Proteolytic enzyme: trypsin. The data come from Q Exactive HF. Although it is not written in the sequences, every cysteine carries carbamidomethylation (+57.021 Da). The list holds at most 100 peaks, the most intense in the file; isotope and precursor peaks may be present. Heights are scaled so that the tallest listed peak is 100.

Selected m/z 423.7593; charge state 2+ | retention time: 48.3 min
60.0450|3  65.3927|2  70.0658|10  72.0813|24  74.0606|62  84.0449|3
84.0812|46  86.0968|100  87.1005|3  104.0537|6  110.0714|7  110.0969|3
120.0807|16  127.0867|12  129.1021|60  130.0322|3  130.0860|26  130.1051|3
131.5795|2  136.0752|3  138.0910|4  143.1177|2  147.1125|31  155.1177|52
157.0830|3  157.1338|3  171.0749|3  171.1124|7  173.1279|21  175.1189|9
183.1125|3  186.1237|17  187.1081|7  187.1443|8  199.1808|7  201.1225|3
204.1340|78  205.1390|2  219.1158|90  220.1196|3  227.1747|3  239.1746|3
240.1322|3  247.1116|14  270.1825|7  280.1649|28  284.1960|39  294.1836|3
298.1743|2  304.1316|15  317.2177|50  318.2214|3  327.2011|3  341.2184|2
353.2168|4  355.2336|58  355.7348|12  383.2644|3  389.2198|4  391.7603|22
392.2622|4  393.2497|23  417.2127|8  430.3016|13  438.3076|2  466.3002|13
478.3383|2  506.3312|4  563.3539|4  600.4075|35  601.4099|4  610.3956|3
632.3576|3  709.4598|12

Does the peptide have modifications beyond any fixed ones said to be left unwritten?
Yes, it bears oxidation on M1.

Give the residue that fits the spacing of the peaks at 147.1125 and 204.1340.
gap=57.0215; residue=glycine (G); residue mass=57.0215

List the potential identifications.
M[Oxidation]VGLIIGK
How sure: 99%
Alternative assignments: none in contention

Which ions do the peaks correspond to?
72.0813 [immonium V] | 84.0812 [immonium K-NH3] | 86.0968 [immonium L/I] | 87.1005 [immonium L/I M+1] | 104.0537 [immonium M] | 129.1021 [y1-H2O] | 130.0860 [y1-NH3] | 130.1051 [y1-H2O M+1] | 143.1177 [internal-GL-CO] | 147.1125 [y1] | 171.1124 [internal-GL] | 183.1125 [b2-CH4SO] | 186.1237 [y2-H2O] | 187.1081 [y2-NH3] | 199.1808 [internal-LI-CO] | 204.1340 [y2] | 205.1390 [y2 M+1] | 219.1158 [a2] | 220.1196 [a2 M+1] | 227.1747 [internal-LI] | 240.1322 [b3-CH4SO] | 247.1116 [b2] | 270.1825 [internal-VGL] | 284.1960 [internal-GLI] | 304.1316 [b3] | 317.2177 [y3] | 318.2214 [y3 M+1] | 353.2168 [b4-CH4SO] | 383.2644 [internal-VGLI] | 389.2198 [a4] | 391.7603 [prec-CH4SO++] | 392.2622 [prec-CH4SO++ M+1] | 417.2127 [b4] | 430.3016 [y4] | 466.3002 [b5-CH4SO] | 600.4075 [y6] | 601.4099 [y6 M+1]

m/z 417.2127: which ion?
mz=417.2127; ion=b4; description=the first 4 residues (MVGL), charge 1+

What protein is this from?
K Homology domain-containing protein (DPMN_150610, A0A9D4FE32), residues 123 to 130; the same sequence is also encoded elsewhere (other genes: 1).